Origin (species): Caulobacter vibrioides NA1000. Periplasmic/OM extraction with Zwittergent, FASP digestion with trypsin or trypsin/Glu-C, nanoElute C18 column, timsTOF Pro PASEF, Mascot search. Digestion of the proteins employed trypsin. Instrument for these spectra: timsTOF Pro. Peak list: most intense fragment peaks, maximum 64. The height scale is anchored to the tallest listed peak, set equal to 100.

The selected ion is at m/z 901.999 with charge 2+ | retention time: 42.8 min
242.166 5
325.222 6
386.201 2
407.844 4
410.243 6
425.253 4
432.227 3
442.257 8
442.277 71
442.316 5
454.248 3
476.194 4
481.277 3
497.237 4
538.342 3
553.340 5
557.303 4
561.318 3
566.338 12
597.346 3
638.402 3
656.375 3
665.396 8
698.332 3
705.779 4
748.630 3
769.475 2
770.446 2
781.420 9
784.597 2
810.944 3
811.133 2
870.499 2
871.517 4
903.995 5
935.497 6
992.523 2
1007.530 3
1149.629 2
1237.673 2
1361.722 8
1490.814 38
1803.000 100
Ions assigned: y4 442.277; y5 +D 557.303; y6 +V 656.375; y8 +TI 870.499; y11 +VMH 1237.673; y14 +PGV 1490.814; y15^2 +A 781.420; b5 410.243; b7 +GV 566.338; b8 +V 665.396; b14 1361.722; y4-NH3 425.253; precursor 1803.000
Candidates:
* IAGAPGVVMHTIVDPGLR | 99%
Theoretical neutral mass: 1801.9873 Da | Matched intensity: 71% | Source protein: Putative pyruvate, phosphate dikinase regulatory protein (CC_0001, Q9AC59) | Protein positions: 94-111 | Order not fixed by the main ion series: I1-G3, G6-V7, M9-H10, T11-I12, P15-R18